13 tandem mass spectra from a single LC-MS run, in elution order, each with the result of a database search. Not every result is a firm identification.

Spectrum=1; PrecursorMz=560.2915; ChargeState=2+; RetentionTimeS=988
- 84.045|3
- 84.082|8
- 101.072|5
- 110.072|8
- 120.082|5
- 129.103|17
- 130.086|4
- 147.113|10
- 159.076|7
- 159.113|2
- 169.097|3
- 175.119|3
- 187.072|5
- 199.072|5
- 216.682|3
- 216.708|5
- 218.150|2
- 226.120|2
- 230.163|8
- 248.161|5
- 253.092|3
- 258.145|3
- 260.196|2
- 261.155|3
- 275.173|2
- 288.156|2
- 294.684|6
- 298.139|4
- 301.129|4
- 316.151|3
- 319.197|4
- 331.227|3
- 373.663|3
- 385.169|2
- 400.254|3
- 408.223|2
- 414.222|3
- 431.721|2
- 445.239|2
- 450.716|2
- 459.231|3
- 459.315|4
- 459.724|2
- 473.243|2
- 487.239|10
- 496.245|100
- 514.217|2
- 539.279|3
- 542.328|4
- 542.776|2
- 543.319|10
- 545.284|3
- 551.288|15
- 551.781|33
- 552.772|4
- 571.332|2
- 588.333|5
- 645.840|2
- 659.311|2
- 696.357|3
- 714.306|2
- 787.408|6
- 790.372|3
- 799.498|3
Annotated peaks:
147.11 → y1
459.32 → y3
294.68 → y4++
316.15 → b3
487.24 → b8++
129.10 → y1-H2O
130.09 → y1-NH3
571.33 → y4-NH3
787.41 → y6-NH3
199.07 → b2-H2O
298.14 → b3-H2O
385.17 → b4-H2O
514.22 → b5-H2O
288.16 → a3
551.29 → parent-H2O++
551.78 → parent-NH3++
84.05 → imm E-H2O
84.08 → imm K-NH3
Ranked matches:
  (ac)-SSVSEERRK [0.99]
Mods: acetylation on the N-terminus
Mass error: +0.4 ppm
Matched intensity: 35%
From protein: C3H1-type domain-containing protein (Zc3h7a, Q3UBH9)
Taxon: Mus musculus

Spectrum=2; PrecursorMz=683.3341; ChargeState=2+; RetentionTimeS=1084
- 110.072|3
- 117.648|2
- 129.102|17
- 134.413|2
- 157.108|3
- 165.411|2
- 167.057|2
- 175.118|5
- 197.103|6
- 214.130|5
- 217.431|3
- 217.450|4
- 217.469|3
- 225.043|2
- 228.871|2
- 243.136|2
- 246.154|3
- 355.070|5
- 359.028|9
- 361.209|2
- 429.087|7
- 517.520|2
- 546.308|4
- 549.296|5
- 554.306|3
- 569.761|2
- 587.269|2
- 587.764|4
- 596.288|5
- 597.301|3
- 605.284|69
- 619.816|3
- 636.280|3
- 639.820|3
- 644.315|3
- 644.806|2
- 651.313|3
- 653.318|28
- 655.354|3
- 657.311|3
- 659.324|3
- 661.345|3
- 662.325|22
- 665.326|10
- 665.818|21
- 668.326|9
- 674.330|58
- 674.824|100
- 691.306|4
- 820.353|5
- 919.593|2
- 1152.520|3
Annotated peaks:
175.12 → y1
246.15 → y2
546.31 → y5
1152.52 → y11
214.13 → b2
691.31 → b7
820.35 → b8
596.29 → b12++
157.11 → y1-H2O
197.10 → b2-NH3
587.27 → b12-H2O++
587.76 → b12-NH3++
674.33 → parent-H2O++
674.82 → parent-NH3++
Ranked matches:
  GRGFGSEEGSRAR [0.90]
Mods: none
Mass error: -0.6 ppm
Matched intensity: 43%
From protein: RNA-binding protein 8A (Rbm8a, Q9CWZ3)
Taxon: Mus musculus

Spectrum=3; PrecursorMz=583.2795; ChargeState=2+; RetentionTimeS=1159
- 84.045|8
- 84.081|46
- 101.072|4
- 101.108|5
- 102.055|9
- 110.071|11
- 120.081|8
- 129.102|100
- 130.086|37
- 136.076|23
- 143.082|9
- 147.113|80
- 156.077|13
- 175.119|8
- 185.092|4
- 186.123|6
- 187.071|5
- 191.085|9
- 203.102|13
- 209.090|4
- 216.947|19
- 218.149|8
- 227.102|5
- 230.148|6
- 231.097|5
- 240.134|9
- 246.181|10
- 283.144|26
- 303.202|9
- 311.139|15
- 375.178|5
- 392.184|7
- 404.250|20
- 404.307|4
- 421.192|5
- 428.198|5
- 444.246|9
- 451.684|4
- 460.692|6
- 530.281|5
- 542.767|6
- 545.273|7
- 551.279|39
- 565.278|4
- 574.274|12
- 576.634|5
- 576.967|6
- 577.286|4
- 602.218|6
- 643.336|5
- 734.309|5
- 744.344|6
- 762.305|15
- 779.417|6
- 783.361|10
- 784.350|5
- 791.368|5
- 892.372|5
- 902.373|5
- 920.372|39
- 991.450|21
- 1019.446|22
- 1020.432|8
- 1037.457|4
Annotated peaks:
147.11 → y1
246.18 → y2
303.20 → y3
404.25 → y4
791.37 → y7
375.18 → b3
762.31 → b6
920.37 → b8
460.69 → b8++
1019.45 → b9
129.10 → y1-H2O
130.09 → y1-NH3
902.37 → b8-H2O
451.68 → b8-H2O++
191.09 → a2
734.31 → a6
991.45 → a9
574.27 → parent-H2O++
84.05 → imm E-H2O
84.08 → imm K-NH3
101.11 → imm K
102.06 → imm E
Ranked matches:
  SMREEETGVK [0.99]
Mods: none
Mass error: -0.0 ppm
Matched intensity: 57%
From protein: Interferon-activable protein 211 (Ifi211, P0DOV1)
Taxon: Mus musculus

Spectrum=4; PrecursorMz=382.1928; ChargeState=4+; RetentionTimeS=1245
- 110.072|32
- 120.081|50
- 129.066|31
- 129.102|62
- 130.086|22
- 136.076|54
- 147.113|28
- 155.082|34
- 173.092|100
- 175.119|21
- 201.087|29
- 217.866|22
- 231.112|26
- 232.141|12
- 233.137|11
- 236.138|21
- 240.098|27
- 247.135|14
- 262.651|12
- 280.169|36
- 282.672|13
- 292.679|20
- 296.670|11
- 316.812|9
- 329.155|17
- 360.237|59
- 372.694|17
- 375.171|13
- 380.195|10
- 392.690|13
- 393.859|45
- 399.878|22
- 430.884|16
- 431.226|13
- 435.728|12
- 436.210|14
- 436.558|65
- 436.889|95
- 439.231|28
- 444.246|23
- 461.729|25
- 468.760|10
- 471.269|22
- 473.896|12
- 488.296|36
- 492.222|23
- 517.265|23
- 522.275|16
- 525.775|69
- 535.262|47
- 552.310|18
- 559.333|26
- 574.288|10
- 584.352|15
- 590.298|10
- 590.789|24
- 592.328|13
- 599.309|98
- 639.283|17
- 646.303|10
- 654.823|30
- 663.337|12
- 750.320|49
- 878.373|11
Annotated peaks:
147.11 → y1
360.24 → y3
488.30 → y4
559.33 → y5
280.17 → y5++
444.25 → y8++
525.78 → y9++
599.31 → y10++
399.88 → y10+++
663.34 → y11++
201.09 → b2
639.28 → b5
129.10 → y1-H2O
130.09 → y1-NH3
471.27 → y4-NH3
236.14 → y4-NH3++
435.73 → y8-NH3++
517.27 → y9-NH3++
590.30 → y10-H2O++
590.79 → y10-NH3++
654.82 → y11-NH3++
173.09 → a2
329.16 → internal RGD
492.22 → internal YRGD
120.08 → imm F
136.08 → imm Y
Ranked matches:
  AEQFYRGDAQGRK [0.99]
Mods: none
Mass error: -0.8 ppm
Matched intensity: 52%
From protein: 2-oxoglutarate dehydrogenase-like, mitochondrial (Ogdhl, E9Q7L0)
Taxon: Mus musculus

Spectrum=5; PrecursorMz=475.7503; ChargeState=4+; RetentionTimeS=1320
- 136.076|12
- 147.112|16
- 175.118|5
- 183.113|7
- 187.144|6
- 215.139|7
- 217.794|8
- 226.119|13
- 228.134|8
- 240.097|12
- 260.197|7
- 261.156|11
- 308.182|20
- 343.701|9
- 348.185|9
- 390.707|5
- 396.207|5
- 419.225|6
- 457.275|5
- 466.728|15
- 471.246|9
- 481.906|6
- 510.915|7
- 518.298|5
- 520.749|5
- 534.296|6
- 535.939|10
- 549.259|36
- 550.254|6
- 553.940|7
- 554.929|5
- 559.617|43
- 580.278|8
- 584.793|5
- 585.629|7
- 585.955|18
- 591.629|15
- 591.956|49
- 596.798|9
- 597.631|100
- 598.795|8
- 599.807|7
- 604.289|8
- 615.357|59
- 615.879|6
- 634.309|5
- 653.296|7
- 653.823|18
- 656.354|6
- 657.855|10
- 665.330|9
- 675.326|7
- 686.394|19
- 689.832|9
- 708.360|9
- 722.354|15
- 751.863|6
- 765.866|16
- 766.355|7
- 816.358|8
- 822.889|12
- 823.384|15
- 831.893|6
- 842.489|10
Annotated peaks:
147.11 → y1
615.36 → y5
308.18 → y5++
686.39 → y6
343.70 → y6++
842.49 → y8
534.30 → y10++
240.10 → b2-NH3
653.30 → b5-NH3
816.36 → b6-NH3
520.75 → b8-H2O++
549.26 → b9-H2O++
598.80 → b10-H2O++
634.31 → b11-H2O++
471.25 → parent-H2O++++
228.13 → internal GVA
136.08 → imm Y
Ranked matches:
  QQEQRYPQGVAPQRSK [0.90]
Mods: none
Mass error: +0.5 ppm
Matched intensity: 30%
From protein: Insulin-like growth factor 2 mRNA-binding protein 2 (Igf2bp2, Q5SF07)
Taxon: Mus musculus

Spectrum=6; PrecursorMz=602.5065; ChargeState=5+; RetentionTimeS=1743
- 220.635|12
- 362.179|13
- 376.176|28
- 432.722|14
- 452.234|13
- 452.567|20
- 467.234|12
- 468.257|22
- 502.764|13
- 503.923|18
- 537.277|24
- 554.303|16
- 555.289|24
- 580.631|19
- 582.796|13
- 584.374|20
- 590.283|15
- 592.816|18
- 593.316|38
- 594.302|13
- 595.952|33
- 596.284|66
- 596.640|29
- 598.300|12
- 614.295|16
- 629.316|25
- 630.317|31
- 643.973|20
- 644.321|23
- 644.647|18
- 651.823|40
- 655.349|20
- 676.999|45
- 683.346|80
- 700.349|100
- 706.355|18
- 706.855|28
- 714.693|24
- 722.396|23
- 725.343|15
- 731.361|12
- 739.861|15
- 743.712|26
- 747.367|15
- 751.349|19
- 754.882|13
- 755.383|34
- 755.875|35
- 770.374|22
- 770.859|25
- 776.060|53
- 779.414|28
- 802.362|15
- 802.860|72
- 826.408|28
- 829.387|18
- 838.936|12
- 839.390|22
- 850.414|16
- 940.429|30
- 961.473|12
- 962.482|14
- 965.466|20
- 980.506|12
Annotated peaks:
651.82 → y15++
700.35 → y16++
467.23 → y16+++
829.39 → y18++
965.47 → y21++
643.97 → y21+++
677.00 → y22+++
714.69 → y23+++
743.71 → y24+++
776.06 → y25+++
468.26 → b4
555.29 → b5
683.35 → b6
980.51 → b9
537.28 → b15+++
755.88 → y17-H2O++
850.41 → b8-NH3
655.35 → a6
Ranked matches:
  DRPVSQPSLVGSKEEPPPSRSGSGSGGASAK [0.90]
Mods: none
Mass error: +0.1 ppm
Matched intensity: 37%
From protein: Serine/threonine-protein kinase WNK1 (Wnk1, P83741)
Taxon: Mus musculus

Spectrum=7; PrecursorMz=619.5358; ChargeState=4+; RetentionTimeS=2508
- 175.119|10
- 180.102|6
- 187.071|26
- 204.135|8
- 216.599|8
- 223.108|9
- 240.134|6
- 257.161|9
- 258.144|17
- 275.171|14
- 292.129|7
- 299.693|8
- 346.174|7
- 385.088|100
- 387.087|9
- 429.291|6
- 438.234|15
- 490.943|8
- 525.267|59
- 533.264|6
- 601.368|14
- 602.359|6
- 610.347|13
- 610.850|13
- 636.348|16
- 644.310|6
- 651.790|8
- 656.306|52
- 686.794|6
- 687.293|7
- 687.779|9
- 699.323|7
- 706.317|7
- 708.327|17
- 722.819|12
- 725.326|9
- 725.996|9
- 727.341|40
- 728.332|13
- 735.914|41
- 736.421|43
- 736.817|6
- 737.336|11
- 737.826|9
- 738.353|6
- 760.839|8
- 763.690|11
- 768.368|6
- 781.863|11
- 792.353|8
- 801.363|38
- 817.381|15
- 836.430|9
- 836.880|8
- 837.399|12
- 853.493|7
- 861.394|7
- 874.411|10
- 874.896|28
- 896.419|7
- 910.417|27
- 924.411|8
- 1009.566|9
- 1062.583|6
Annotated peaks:
275.17 → y2
438.23 → y3
525.27 → y4
656.31 → y5
727.34 → y6
874.41 → y7
726.00 → y17+++
763.69 → y18+++
187.07 → b2
924.41 → b8
801.36 → b13++
874.90 → b14++
910.42 → b15++
257.16 → y2-H2O
258.14 → y2-NH3
728.33 → b12-NH3++
792.35 → b13-H2O++
896.42 → a8
Ranked matches:
  GELSEDRHKQYEEFAMSYQK [0.90]
Mods: none
Mass error: -1.3 ppm
Matched intensity: 41%
From protein: Regulator of nonsense transcripts 2 (Upf2, A2AT37)
Taxon: Mus musculus

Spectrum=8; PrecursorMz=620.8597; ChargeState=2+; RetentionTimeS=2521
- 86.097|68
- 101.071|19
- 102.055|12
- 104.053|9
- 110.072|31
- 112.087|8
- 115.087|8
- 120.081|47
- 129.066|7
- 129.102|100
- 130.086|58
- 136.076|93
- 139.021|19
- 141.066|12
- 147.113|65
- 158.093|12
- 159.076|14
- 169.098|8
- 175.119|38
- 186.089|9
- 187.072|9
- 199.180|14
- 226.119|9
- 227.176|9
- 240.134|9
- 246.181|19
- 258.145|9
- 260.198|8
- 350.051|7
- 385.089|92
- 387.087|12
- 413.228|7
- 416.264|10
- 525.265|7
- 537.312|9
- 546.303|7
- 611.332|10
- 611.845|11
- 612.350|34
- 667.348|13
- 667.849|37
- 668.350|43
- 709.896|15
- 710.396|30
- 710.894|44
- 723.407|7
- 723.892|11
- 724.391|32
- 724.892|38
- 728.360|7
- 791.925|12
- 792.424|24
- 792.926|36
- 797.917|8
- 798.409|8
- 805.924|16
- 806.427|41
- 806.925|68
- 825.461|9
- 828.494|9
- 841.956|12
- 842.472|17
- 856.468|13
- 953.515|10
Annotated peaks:
175.12 → y1
416.26 → y3
828.49 → y7
186.09 → b2
413.23 → b4
825.46 → b8
953.52 → b9
158.09 → a2
612.35 → parent-NH3++
86.10 → imm L/I
101.07 → imm Q
102.06 → imm E
112.09 → imm R-NH3
Ranked matches:
  NAARAVLEQLR [0.90]
Mods: none
Mass error: +0.1 ppm
Matched intensity: 16%
From protein: Double-stranded RNA-binding protein Staufen homolog 1 (Stau1, Q9Z108)
Taxon: Mus musculus

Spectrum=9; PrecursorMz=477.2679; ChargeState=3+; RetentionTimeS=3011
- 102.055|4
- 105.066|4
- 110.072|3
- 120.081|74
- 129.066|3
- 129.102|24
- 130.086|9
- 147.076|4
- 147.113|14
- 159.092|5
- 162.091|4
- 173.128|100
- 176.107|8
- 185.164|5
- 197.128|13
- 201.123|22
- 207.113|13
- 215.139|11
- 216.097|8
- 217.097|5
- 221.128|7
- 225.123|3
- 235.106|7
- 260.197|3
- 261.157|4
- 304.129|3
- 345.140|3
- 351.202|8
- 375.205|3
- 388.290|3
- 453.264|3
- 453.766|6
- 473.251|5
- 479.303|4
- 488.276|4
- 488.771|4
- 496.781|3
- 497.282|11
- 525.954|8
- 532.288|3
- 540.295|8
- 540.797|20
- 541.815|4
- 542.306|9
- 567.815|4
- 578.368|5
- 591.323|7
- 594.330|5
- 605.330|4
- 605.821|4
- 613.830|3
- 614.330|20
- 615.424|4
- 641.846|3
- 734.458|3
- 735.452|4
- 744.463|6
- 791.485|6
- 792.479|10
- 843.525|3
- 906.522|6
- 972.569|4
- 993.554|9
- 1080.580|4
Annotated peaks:
147.11 → y1
260.20 → y2
388.29 → y3
615.42 → y5
744.46 → y6
843.53 → y7
972.57 → y8
594.33 → y10++
129.10 → y1-H2O
130.09 → y1-NH3
541.82 → y9-H2O++
542.31 → y9-NH3++
225.12 → b2-H2O
102.06 → a1
215.14 → a2
Ranked matches:
  ELSQEVENLKLK [0.90]
Mods: none
Mass error: -0.4 ppm
Matched intensity: 18%
From protein: Filamin A-interacting protein 1-like (Filip1l, Q6P6L0)
Taxon: Mus musculus

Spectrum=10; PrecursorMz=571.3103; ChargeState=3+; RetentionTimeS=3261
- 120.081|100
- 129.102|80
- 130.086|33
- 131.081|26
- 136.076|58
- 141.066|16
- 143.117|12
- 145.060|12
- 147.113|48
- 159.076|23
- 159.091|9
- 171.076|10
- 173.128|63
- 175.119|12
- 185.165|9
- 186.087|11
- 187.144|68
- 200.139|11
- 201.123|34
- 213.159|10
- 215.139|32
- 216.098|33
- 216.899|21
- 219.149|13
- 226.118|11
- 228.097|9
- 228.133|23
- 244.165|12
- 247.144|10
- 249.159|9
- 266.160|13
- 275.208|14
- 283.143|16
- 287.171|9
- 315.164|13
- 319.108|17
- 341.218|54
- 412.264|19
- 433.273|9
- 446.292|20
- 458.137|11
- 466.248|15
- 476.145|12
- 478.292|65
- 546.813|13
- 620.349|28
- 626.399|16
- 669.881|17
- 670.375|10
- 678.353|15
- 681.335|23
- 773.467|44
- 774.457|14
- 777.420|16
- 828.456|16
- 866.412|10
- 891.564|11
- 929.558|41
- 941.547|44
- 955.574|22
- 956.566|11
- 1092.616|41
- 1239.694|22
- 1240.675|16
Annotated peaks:
147.11 → y1
275.21 → y2
412.26 → y3
626.40 → y5
773.47 → y6
929.56 → y8
1092.62 → y9
546.81 → y9++
1239.69 → y10
620.35 → y10++
669.88 → y11++
777.42 → y14++
159.08 → b2
129.10 → y1-H2O
130.09 → y1-NH3
141.07 → b2-H2O
228.10 → b3-H2O
131.08 → a2
216.10 → internal SGA
228.13 → internal GAV
315.16 → internal SGAV
120.08 → imm F
136.08 → imm Y
Ranked matches:
  GTSGAVFYGVFTLHKK [0.99]
Mods: none
Mass error: -0.2 ppm
Matched intensity: 48%

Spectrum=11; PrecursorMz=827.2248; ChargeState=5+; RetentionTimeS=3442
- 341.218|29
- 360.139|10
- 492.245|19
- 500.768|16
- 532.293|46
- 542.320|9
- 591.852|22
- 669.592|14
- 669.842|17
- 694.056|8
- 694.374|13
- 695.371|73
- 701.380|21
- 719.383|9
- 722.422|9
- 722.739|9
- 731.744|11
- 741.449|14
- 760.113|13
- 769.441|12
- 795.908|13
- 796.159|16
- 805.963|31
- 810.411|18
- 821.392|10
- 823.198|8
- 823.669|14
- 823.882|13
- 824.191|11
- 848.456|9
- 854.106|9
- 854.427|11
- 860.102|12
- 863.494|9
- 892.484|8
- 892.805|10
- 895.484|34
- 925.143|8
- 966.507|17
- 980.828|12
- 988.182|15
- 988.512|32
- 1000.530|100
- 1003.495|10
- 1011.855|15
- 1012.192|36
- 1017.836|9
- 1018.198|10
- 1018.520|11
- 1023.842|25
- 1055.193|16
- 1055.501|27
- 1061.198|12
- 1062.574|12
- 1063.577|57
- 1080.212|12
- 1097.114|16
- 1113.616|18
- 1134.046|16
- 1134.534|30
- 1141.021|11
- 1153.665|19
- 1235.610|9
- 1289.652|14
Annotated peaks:
341.22 → y3
695.37 → y6
895.48 → y8
1063.58 → y10
532.29 → y10++
360.14 → b3
1289.65 → b22++
860.10 → b22+++
980.83 → b26+++
1023.84 → b27+++
492.25 → internal PPPAE
Ranked matches:
  TEELKPQVEEKHLEELEEKSATPPPAEPASLPQEPPK [0.60]

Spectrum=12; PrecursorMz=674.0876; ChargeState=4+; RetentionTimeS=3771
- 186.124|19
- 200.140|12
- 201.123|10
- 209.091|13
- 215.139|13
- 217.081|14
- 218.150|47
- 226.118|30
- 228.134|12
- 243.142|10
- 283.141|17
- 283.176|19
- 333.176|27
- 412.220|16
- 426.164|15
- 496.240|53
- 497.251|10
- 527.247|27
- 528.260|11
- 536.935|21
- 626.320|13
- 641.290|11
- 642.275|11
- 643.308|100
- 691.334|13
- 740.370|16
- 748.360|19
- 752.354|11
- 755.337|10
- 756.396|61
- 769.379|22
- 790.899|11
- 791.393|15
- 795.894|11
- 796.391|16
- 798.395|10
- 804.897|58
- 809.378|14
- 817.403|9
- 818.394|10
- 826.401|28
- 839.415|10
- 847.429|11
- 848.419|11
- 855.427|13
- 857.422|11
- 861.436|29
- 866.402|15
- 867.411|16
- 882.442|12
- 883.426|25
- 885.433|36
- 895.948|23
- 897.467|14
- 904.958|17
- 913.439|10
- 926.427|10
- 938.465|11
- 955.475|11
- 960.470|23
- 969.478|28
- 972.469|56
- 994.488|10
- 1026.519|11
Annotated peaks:
218.15 → y2
333.18 → y3
496.24 → y4
643.31 → y5
756.40 → y6
885.43 → y7
972.47 → y8
228.13 → b2
626.32 → b11++
740.37 → b13++
804.90 → b14++
536.94 → b14+++
861.44 → b15++
904.96 → b16++
969.48 → b17++
201.12 → y2-NH3
839.42 → b8-H2O
795.89 → b14-H2O++
796.39 → b14-NH3++
895.95 → b16-H2O++
960.47 → b17-H2O++
200.14 → a2
186.12 → internal GK
217.08 → internal SE
426.16 → internal FYD
Ranked matches:
  INGKDSIEKEHVEEISELFYDAK [0.99]
Mods: none
Mass error: -0.7 ppm
Matched intensity: 57%
From protein: RuvB-like 1 (Ruvbl1, P60122)
Taxon: Mus musculus

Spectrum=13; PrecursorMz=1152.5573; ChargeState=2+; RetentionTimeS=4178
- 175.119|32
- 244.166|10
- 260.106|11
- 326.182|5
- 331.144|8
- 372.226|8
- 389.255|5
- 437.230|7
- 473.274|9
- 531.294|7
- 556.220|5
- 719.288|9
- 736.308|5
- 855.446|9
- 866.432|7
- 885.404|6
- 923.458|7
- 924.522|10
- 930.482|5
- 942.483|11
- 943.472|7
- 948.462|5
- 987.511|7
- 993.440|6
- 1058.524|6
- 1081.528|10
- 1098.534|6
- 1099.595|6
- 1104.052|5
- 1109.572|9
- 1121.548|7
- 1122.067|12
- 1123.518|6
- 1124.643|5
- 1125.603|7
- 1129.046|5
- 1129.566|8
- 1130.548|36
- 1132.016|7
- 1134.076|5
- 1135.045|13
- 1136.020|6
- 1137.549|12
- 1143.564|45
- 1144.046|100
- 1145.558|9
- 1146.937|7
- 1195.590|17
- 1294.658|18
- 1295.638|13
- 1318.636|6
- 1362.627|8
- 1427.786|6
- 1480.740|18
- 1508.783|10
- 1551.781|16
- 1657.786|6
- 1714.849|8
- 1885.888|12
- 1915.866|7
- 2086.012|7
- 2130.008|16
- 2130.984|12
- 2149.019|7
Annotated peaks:
175.12 → y1
389.26 → y3
855.45 → y7
942.48 → y8
866.43 → y14++
923.46 → y15++
1058.52 → y19++
260.11 → b3
331.14 → b4
736.31 → b8
993.44 → b10
1362.63 → b13
1915.87 → b18
2130.01 → b20
372.23 → y3-NH3
1081.53 → y9-NH3
1195.59 → y10-NH3
1294.66 → y11-NH3
1480.74 → y12-NH3
1551.78 → y13-NH3
1714.85 → y14-NH3
1885.89 → y16-NH3
943.47 → y16-NH3++
556.22 → b7-NH3
719.29 → b8-NH3
1143.56 → parent-H2O++
1144.05 → parent-NH3++
Ranked matches:
  GMAAAGNYAWVNRSSMTFLTR [0.99]
Mods: none
Mass error: +2.6 ppm
Matched intensity: 57%
From protein: RNA-splicing ligase RtcB homolog (Rtcb, Q99LF4)
Taxon: Mus musculus

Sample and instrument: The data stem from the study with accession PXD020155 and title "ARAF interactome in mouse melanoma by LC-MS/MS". The origin of the sample is Mus musculus. Recorded for this sample: strain: NRAS-mutated mouse melanoma cells; material: cultured melanoma cells; medium: HAM F-12 with 10% fetal bovine serum; extract: anti-ARAF immunoprecipitation, on-bead tryptic digest. The proteins had been digested by trypsin. Spectra were recorded on Q Exactive HF-X using HCD fragmentation.